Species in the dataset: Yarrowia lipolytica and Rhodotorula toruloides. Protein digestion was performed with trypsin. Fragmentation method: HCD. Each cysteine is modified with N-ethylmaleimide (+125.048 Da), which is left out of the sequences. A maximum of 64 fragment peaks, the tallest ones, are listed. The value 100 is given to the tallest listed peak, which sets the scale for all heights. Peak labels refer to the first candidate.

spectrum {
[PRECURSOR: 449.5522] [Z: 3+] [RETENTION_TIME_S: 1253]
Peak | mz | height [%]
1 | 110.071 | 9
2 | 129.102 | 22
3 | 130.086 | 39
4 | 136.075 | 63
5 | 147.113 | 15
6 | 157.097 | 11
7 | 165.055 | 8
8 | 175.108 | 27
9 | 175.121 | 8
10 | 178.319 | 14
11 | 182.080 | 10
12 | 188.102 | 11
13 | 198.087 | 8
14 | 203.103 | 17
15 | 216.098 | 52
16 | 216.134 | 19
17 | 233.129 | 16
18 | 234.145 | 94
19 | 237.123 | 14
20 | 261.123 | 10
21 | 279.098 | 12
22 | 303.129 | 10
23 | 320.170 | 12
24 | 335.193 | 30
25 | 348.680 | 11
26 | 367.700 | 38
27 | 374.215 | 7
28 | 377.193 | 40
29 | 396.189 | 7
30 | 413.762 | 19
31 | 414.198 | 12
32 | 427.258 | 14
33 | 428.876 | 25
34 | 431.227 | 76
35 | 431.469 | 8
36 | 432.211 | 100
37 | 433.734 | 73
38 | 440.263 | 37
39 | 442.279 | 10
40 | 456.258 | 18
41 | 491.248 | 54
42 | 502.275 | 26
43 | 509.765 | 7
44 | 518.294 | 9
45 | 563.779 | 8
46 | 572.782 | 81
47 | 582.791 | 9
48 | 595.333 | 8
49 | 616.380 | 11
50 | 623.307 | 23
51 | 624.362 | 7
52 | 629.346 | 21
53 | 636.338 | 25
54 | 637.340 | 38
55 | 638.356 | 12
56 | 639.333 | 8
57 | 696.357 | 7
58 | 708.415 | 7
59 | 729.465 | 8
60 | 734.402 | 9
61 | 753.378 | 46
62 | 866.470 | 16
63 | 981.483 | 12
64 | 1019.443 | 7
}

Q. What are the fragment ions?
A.
| m/z | ion |
|---|---|
| 175.121 | y1 |
| 374.215 | y3 |
| 502.275 | y4 |
| 639.333 | y5 |
| 320.170 | y5 2+ |
| 696.357 | y6 |
| 348.680 | y6 2+ |
| 753.378 | y7 |
| 377.193 | y7 2+ |
| 866.470 | y8 |
| 433.734 | y8 2+ |
| 981.483 | y9 |
| 491.248 | y9 2+ |
| 572.782 | y10 2+ |
| 623.307 | y11 2+ |
| 203.103 | b2 |
| 563.779 | y10-H2O 2+ |
| 175.108 | a2 |
| 110.071 | imm H |
| 136.075 | imm Y |

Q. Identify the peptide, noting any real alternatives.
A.
#1 TTYDLGGHQQAR (99%)

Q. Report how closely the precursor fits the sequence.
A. The theoretical value, m/z 449.5531, yields a relative error of -2.0 ppm.